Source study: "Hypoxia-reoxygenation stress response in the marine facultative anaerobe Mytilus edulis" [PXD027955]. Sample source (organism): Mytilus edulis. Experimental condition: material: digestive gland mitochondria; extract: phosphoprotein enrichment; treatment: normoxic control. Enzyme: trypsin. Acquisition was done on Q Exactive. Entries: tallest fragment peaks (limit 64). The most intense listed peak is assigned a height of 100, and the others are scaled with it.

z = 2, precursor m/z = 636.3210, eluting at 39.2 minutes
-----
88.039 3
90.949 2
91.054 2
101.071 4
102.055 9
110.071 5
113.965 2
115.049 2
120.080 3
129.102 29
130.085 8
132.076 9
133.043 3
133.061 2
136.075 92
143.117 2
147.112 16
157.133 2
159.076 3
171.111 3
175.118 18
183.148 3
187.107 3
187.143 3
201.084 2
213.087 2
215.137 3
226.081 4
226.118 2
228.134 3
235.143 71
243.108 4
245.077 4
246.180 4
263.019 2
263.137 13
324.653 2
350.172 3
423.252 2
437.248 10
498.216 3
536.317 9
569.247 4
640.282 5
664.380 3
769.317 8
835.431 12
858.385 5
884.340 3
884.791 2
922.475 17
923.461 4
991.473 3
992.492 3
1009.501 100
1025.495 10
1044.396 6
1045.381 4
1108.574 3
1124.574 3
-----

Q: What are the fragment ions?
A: {"175.12": "y1", "437.25": "y3", "536.32": "y4", "664.38": "y5", "835.43": "y7", "922.48": "y8", "1009.50": "y9", "1108.57": "y10", "263.14": "b2", "350.17": "b3", "992.49": "y9-NH3", "235.14": "a2", "187.11": "int. VS", "228.13": "int. QV", "243.11": "int. NQ", "101.07": "imm(Q)", "136.08": "imm(Y)"}

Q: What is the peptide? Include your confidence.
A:
#1 YVSSGNQVYVR | 0.99